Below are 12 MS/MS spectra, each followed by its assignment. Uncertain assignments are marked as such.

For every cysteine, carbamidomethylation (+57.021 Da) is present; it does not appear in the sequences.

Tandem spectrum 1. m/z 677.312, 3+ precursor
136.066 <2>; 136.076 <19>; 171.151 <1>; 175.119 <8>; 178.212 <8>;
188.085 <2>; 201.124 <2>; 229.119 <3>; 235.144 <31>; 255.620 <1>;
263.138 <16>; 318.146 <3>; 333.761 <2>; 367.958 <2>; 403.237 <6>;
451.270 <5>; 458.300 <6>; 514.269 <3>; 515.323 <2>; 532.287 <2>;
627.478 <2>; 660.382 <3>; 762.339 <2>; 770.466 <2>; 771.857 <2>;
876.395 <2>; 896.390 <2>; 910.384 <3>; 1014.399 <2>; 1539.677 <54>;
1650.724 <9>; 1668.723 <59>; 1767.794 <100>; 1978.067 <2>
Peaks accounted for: 175.119 y1; 910.384 y7; 1539.677 y13; 1668.723 y14; 1767.794 y15; 263.138 b2; 1650.724 y14-H2O; 235.144 a2; 201.124 internal VE-CO; 229.119 internal VE; 136.076 Imm-Y
Sequence: YVVEGGVMERPEHCPDR [probable, 90%]
Mods: only the fixed ones
Elemental formula: C85H132N26O28S2
Bond coverage: 5 of 16

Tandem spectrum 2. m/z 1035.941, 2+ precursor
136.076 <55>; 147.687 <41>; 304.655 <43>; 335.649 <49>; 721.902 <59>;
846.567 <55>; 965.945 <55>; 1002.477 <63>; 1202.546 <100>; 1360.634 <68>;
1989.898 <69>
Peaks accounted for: 1002.477 y8; 1202.546 y10; 1360.634 y12; 136.076 Imm-Y
Sequence: DGYNSSSSAAEAYVAEYMR [uncertain, 60%] or anything else [uncertain, 40%]

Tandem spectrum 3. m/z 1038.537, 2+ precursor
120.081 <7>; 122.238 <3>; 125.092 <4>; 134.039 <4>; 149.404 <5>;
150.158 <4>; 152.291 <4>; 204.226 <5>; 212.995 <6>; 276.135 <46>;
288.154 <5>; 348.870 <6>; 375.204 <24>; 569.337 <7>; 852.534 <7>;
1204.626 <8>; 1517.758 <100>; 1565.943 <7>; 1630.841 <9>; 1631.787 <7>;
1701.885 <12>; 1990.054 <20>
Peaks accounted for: 569.337 y5; 1204.626 y10; 1517.758 y13; 1630.841 y14; 1701.885 y15; 276.135 b2; 375.204 b3; 120.081 Imm-F
Sequence: FQVALPTDYELETPLPSR [probable, 90%]
Mods: none
Elemental formula: C95H146N22O30
Bond coverage: 6 of 17

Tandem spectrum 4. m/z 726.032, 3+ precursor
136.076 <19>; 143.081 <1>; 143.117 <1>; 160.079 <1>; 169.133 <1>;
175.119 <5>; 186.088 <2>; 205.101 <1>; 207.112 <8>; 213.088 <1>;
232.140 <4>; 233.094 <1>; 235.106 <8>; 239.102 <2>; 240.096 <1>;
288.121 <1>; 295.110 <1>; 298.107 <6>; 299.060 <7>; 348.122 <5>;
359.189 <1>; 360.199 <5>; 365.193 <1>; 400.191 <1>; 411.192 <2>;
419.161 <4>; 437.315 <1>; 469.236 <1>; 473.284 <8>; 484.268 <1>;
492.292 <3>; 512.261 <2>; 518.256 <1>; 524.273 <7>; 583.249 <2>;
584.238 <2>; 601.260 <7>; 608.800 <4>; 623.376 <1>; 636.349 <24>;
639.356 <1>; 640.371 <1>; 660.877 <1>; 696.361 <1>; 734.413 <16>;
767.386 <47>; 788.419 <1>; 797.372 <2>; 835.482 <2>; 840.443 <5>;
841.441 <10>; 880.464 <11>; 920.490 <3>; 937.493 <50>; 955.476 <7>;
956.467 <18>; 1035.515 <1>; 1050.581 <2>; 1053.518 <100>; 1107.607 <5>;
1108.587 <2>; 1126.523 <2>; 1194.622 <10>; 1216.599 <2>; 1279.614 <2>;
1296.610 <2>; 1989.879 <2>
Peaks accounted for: 175.119 y1; 232.140 y2; 360.199 y3; 473.284 y4; 636.349 y5; 767.386 y6; 880.464 y7; 937.493 y8; 1050.581 y9; 1107.607 y10; 1194.622 y11; 788.419 y15^2; 143.081 b2; 601.260 b6; 797.372 b8; 1126.523 b12; 1296.610 b14; 583.249 b6-H2O; 584.238 b6-NH3; 1279.614 b14-NH3; 186.088 internal GQ; 295.110 internal MY; 136.076 Imm-Y
Sequence: AAEQNSPVGQSGLGIMYLQGR [secure, 99%]
Mods: none
Elemental formula: C92H150N28O31S
Bond coverage: 14 of 20

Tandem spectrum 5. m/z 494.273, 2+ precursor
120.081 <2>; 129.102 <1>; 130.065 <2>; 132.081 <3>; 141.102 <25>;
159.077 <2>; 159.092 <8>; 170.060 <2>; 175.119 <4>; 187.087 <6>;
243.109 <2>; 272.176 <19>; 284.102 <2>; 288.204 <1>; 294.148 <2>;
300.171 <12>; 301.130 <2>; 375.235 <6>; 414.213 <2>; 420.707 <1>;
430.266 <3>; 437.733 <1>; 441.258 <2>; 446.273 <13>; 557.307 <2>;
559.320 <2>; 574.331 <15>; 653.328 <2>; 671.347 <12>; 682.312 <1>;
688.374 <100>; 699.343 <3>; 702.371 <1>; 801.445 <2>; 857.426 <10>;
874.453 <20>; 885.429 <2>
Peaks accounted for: 175.119 y1; 288.204 y2; 375.235 y3; 446.273 y4; 574.331 y5; 688.374 y6; 874.453 y7; 437.733 y7^2; 300.171 b2; 414.213 b3; 557.307 y5-NH3; 671.347 y6-NH3; 857.426 y7-NH3; 272.176 a2; 159.077 internal AS; 243.109 internal NQ; 301.130 internal WN; 159.092 Imm-W
Sequence: LWNQASIR [secure, 99%]
Mods: none
Elemental formula: C44H70N14O12
Bond coverage: 7 of 7

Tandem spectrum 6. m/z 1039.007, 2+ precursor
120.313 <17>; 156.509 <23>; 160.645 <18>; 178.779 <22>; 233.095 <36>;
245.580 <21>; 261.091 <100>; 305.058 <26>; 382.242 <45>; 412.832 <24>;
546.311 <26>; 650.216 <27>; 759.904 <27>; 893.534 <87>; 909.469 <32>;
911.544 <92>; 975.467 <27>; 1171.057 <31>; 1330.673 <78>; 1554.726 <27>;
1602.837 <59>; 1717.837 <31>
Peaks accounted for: 1330.673 y11; 1602.837 y14; 1717.837 y15; 261.091 b2; 233.095 a2
Sequence: MEVDSGKGEGFRPYYITK [uncertain, 60%] or anything else [uncertain, 40%]

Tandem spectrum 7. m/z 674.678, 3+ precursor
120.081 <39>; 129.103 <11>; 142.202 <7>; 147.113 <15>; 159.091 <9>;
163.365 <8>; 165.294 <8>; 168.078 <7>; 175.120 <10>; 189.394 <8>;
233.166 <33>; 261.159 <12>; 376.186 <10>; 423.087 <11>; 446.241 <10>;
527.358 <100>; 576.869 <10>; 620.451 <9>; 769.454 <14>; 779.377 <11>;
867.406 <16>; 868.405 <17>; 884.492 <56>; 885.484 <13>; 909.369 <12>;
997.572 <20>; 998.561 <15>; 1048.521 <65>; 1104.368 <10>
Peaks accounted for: 147.113 y1; 527.358 y5; 769.454 y7; 884.492 y8; 997.572 y9; 261.159 b2; 376.186 b3; 129.103 y1-H2O; 909.369 b8-NH3; 233.166 a2; 120.081 Imm-F
Sequence: FIDYGNTDVLDNQPGLIK [uncertain, 55%] or FIDYGNTDVLDNQPGLLK [outside chance, 30%]
I/L variants: identical fragment masses.

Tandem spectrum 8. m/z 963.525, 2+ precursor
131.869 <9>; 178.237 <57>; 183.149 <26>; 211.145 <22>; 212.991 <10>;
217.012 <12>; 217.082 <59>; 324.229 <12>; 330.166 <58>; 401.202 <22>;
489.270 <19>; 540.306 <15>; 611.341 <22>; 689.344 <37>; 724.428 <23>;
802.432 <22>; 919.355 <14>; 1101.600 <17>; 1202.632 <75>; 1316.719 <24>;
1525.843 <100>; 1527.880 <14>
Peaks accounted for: 489.270 y4; 689.344 y6; 802.432 y7; 1101.600 y10; 1202.632 y11; 1525.843 y14; 217.082 b2; 330.166 b3; 401.202 b4; 611.341 b6; 724.428 b7; 183.149 internal PL-CO; 211.145 internal PL; 324.229 internal PLI; 540.306 internal PLITD
Sequence: TDIAPLITDALIAEINDK [secure, 99%]
Mods: none
Elemental formula: C85H144N20O30
Bond coverage: 9 of 17

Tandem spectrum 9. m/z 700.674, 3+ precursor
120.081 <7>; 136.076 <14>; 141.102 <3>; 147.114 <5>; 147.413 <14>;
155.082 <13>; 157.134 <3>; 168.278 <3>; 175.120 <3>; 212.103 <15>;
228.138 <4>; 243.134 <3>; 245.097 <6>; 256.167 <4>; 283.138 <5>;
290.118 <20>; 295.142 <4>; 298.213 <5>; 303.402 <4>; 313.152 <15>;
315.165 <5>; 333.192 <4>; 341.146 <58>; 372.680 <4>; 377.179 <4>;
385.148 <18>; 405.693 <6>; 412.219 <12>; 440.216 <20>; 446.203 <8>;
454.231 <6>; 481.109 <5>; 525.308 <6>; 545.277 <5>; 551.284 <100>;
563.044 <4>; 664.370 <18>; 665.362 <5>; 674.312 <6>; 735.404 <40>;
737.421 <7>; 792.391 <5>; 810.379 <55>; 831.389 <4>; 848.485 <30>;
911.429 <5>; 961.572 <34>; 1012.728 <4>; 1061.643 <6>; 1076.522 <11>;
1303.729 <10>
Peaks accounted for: 385.148 y3; 810.379 y7; 405.693 y7^2; 911.429 y8; 290.118 b3; 1076.522 b10; 136.076 Imm-Y
Sequence: TGMLPANYVELTPNTLHDN [probable, 90%]
Mods: none
Elemental formula: C91H142N24O31S
Bond coverage: 5 of 18

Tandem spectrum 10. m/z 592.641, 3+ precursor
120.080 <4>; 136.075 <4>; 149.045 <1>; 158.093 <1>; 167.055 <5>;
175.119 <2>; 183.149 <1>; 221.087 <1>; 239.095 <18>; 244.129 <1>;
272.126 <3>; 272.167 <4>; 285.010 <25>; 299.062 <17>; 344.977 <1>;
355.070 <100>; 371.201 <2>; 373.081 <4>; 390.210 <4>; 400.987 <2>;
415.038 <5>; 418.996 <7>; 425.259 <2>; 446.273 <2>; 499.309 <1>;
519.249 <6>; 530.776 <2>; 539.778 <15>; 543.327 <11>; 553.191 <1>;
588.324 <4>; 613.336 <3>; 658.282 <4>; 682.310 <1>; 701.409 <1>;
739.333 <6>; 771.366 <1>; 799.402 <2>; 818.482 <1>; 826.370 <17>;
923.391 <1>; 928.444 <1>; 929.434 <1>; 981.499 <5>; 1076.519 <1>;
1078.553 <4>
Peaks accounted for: 175.119 y1; 425.259 y3; 588.324 y4; 701.409 y5; 613.336 b5; 799.402 b7; 928.444 b8; 158.093 y1-NH3; 120.080 Imm-F; 136.075 Imm-Y
Sequence: RIDIDADEFIYHLR [probable, 90%]
Mods: none
Elemental formula: C80H122N22O24
Bond coverage: 7 of 13

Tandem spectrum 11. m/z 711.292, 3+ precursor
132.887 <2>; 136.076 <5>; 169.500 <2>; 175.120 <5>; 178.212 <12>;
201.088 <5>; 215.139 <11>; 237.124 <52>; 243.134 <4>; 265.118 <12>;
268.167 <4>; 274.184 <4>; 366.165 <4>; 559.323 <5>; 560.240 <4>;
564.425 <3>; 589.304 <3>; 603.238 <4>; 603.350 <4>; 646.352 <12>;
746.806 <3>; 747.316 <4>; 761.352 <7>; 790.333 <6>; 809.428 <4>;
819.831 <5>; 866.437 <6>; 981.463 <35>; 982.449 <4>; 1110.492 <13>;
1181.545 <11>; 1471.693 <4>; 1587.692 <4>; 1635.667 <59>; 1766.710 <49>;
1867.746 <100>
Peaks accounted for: 175.120 y1; 589.304 y4; 761.352 y6; 560.240 y10^2; 1635.667 y15; 1766.710 y16; 1867.746 y17; 265.118 b2; 366.165 b3; 237.124 a2; 136.076 Imm-Y
Sequence: TYTMGSGWEGEGDGDEERR [probable, 90%]
Mods: none
Elemental formula: C86H126N26O36S
Bond coverage: 7 of 18

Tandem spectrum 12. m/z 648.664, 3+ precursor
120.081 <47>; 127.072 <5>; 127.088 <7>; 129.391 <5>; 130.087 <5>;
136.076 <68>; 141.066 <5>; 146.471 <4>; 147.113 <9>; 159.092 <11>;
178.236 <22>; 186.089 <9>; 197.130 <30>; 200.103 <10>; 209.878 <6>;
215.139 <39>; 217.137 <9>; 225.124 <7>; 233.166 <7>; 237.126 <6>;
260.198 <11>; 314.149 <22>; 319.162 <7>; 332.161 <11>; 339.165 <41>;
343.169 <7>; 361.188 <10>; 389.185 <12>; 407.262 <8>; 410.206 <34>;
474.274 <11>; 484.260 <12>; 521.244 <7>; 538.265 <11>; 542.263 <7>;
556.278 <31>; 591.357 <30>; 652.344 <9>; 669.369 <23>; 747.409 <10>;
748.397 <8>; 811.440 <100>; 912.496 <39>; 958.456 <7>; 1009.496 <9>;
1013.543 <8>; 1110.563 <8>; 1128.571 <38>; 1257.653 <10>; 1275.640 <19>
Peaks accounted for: 147.113 y1; 260.198 y2; 407.262 y3; 591.357 y5; 811.440 y7; 912.496 y8; 1013.543 y9; 1128.571 y10; 1275.640 y11; 556.278 b5; 669.369 b6; 130.087 y1-NH3; 1110.563 y10-H2O; 1257.653 y11-H2O; 225.124 b2-H2O; 339.165 b3-H2O; 410.206 b4-H2O; 538.265 b5-H2O; 652.344 b6-NH3; 215.139 a2; 186.089 internal NA; 200.103 internal AQ; 314.149 internal NAQ; 332.161 internal PSF; 389.185 internal GPSF; 120.081 Imm-F; 136.076 Imm-Y
Sequence: EINAQIFDTTYGPSFIK [secure, 99%]
Mods: none
Elemental formula: C90H134N20O28
Bond coverage: 10 of 16

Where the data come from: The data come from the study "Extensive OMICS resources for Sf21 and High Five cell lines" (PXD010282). The study's record names Spodoptera frugiperda and Trichoplusia ni. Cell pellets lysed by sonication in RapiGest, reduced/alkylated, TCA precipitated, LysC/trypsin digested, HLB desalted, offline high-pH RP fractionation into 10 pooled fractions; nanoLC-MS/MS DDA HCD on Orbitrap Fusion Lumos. The proteins underwent trypsin digestion. These are deconvoluted peaks, so an ion of higher charge, the precursor included, can appear at its 1+ m/z.